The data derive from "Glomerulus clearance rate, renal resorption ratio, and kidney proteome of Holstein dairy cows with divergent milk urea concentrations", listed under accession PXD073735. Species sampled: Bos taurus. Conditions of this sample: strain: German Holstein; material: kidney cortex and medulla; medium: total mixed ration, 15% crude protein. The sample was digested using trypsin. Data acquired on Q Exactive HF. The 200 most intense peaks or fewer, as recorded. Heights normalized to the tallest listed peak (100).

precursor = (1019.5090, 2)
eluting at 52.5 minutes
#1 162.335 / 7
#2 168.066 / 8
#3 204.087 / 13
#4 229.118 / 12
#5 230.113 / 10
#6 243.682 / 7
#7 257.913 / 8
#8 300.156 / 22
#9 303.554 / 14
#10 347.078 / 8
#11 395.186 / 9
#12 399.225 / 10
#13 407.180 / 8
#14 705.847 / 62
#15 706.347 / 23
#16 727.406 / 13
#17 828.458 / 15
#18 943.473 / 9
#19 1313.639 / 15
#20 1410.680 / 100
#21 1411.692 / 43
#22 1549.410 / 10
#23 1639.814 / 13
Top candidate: VEAVTQPPSADDTPEVLNR
Confidence: very likely
Other possibilities: n/a
Molecular formula: C86H140N24O33
Monoisotopic mass: 2037.0015 Da
Error: +1.0 ppm
Share of listed intensity explained: 79%
Backbone bonds with an ion: 8 of 18
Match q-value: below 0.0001
From protein: Phosphatidate cytidylyltransferase 2 (CDS2, A0JNC1)
Residues: 39-57
Neutral mass: 2037.003 Da
Order not shown by the fragments: V1-E2, T5-Q6, P8-D11, P14-R19
Peaks accounted for: 229.118 is b2, 230.113 is internal TQ, 300.156 is b3, 399.225 is b4, 705.847 is y13^2, 706.347 is y13^2 isotope, 727.406 is y6, 828.458 is y7, 943.473 is y8, 1313.639 is y12, 1410.680 is y13, 1411.692 is y13 isotope, 1639.814 is y15